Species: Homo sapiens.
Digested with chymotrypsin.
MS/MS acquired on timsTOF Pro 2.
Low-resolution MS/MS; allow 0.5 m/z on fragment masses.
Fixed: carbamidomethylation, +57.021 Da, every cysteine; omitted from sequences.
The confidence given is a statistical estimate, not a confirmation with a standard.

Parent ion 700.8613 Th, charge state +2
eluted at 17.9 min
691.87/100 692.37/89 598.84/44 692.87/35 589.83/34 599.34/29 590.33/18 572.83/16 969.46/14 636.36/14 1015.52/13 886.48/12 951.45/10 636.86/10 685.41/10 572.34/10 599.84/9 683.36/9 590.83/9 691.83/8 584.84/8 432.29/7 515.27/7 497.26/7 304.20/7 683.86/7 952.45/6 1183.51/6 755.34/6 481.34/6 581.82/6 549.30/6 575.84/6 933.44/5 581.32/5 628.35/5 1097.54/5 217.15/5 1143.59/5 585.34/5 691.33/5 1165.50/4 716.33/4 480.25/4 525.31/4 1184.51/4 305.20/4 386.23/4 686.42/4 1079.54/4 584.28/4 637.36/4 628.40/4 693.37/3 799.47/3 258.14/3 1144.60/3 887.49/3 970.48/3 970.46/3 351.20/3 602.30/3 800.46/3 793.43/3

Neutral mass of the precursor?
With 1.00728 as the proton mass, (m/z − 1.00728) × 2 = 1399.708 Da.

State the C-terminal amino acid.
Residue: tryptophan (W).

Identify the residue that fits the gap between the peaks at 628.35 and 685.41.
Here the gap is 57.06, a match for glycine (G) with its residue mass of 57.02.

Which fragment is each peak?
y2 at 304.20, y3 at 432.29, y5 at 628.35, y6 at 685.41, y7 at 799.47, y8 at 886.48, y9 at 1015.52, y10 at 1143.59, y10(2+) at 572.34, y11(2+) at 636.36, b2 at 258.14, b3 at 386.23, b4 at 515.27, b5 at 602.30, b6 at 716.33, b9 at 969.46, b10 at 1097.54, b11(2+) at 598.84, b4-H2O at 497.26, b5-H2O at 584.28, b5-NH3 at 585.34, b7-H2O at 755.34, b9-H2O at 951.45, b10-H2O at 1079.54, b11-H2O(2+) at 589.83, precursor-H2O(2+) at 691.87, y6 13C at 686.42, y8 13C at 887.49, b9 13C at 970.46, y10 13C at 1144.60

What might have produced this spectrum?
EQKESNGPVKVW
Confidence in the match: 99%

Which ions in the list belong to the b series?
b2, b3, b4, b5, b6, b9, b10 and b11.

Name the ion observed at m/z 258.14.
The ion b2 accounts for m/z 258.14: the first 2 residues (EQ), charge 1+.

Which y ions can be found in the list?
y2, y3, y5, y6, y7, y8, y9, y10 and y11.

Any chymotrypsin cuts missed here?
Zero missed sites.